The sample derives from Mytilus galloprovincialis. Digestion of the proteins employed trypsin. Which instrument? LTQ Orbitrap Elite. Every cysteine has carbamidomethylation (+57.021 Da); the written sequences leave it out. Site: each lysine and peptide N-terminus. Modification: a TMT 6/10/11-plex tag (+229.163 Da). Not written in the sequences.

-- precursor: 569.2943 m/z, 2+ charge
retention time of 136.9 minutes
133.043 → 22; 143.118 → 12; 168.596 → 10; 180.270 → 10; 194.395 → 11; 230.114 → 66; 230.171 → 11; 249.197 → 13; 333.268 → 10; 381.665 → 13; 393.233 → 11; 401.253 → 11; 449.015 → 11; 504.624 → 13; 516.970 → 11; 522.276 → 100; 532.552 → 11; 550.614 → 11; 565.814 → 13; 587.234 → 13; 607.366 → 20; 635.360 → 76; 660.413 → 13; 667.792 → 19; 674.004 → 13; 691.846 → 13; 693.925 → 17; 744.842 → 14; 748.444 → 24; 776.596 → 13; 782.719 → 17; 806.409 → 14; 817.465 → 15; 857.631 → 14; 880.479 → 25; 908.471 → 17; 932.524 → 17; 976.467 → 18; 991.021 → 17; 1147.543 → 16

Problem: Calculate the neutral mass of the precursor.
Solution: 1136.574 Da, calculated as (m/z − 1.00728) × 2.

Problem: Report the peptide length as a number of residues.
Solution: Its length is 7 residues.

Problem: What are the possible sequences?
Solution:
1. YEILCPN (0.95)

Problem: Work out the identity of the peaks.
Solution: 230.114 y2, 393.233 b1, 522.276 b2, 635.360 b3, 748.444 b4, 908.471 b5, 607.366 a3, 880.479 a5, 133.043 imm(C(cam)), 230.171 tag ion

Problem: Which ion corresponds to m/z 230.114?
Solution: It is y2 at m/z 230.114: the last 2 residues (PN), charge 1+.

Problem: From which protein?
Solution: Myosin heavy chain (MGAL_10B062845, A0A8B6EPW8), residues 253 to 259; number of other genes with the same peptide: 1.

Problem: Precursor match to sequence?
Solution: Taking 569.2942 as the calculated m/z, the error equals +0.1 ppm.